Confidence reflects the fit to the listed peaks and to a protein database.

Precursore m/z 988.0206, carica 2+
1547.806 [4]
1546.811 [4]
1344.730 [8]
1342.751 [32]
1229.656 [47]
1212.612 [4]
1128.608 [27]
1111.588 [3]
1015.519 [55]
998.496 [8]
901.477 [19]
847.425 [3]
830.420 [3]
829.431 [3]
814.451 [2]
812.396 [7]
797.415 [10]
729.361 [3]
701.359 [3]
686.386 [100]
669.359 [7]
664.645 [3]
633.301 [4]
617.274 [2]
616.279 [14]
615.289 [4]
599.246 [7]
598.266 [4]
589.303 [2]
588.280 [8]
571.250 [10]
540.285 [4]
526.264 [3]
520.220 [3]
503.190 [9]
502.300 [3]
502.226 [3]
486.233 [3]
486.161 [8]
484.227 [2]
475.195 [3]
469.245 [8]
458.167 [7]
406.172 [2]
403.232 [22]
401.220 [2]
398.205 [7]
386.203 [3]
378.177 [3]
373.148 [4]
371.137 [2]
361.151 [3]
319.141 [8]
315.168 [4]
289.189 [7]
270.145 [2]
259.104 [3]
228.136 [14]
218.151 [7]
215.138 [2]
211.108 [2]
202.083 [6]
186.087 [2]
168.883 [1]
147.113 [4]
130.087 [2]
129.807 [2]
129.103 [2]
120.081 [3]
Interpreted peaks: {"147.11": "y1", "218.15": "y2", "289.19": "y3", "403.23": "y4", "502.30": "y5", "686.39": "y7", "814.45": "y8", "901.48": "y9", "1015.52": "y10", "1128.61": "y11", "1229.66": "y12", "1342.75": "y13", "228.14": "b2", "315.17": "b3", "486.23": "b5", "633.30": "b6", "847.43": "b8", "129.10": "y1-H2O", "130.09": "y1-NH3", "386.20": "y4-NH3", "669.36": "y7-NH3", "797.42": "y8-NH3", "998.50": "y10-NH3", "1111.59": "y11-NH3", "211.11": "b2-NH3", "615.29": "b6-H2O", "616.28": "b6-NH3", "729.36": "b7-NH3", "829.43": "b8-H2O", "186.09": "NA internal", "202.08": "NS internal", "215.14": "LT internal", "259.10": "SNG internal", "319.14": "NGF internal", "373.15": "NSNG internal", "398.21": "PSVN internal", "406.17": "SNGF internal", "469.25": "PSVNA internal", "120.08": "imm F"}
Potential peptides: {"INSNGFLTINSQPSVNAAK": "high, 99%"}
Modifications: none
Error: +4.9 ppm
Bond coverage: 15 of 18
Neutral mass: 1974.027 Da
Residues the ladder does not order: I1-N2, N4-G5, P13-S14

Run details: The sample comes from Arabidopsis thaliana. The protein sample was treated with trypsin for digestion. Tandem mass spectra were obtained on Q Exactive.